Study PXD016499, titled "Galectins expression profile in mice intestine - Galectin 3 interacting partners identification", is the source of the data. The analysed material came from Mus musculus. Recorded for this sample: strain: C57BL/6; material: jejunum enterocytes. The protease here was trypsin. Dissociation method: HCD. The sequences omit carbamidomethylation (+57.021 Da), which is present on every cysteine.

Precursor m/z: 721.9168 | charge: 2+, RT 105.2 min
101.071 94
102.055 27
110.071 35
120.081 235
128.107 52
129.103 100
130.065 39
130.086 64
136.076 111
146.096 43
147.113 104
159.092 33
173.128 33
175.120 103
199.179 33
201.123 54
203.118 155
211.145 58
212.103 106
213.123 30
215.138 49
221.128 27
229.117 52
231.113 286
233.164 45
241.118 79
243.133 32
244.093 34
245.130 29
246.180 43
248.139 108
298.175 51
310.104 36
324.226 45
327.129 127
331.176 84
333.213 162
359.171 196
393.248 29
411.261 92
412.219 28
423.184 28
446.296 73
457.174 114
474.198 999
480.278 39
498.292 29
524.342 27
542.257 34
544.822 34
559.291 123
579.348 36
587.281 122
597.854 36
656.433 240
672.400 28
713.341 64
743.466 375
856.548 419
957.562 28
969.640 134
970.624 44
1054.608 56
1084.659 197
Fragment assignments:
y1	147.113
y2	246.180
y3	333.213
y4	446.296
y6	656.433
y7	743.466
y8	856.548
y9	969.640
y10	1084.659
b2	231.113
b3	359.171
b4	474.198
b5	587.281
y1-H2O	129.103
y1-NH3	130.086
y11-H2O^2	597.854
b4-NH3	457.174
a1	146.096
a2	203.118
a3	331.176
a5	559.291
internal-IS-CO	173.128
internal-IS	201.123
internal-PL	211.145
internal-DI	229.117
internal-QD	244.093
internal-ISP	298.175
internal-PLL	324.226
internal-IISP	411.261
imm. Q	101.071
imm. F	120.081
Putative peptide: [Delta:H(2)C(2)]-FGQDIISPLLSVK
How sure: probable, 90%
Lower-ranked matches: n/a
Error: +0.7 ppm; Intensity explained: 75%; Bond coverage: 10 of 12; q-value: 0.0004; Protein: Sec1 family domain-containing protein 1 (Scfd1, Q8BRF7); Taxon: Mus musculus; Residues the ladder does not order: F1-G2, P8-L9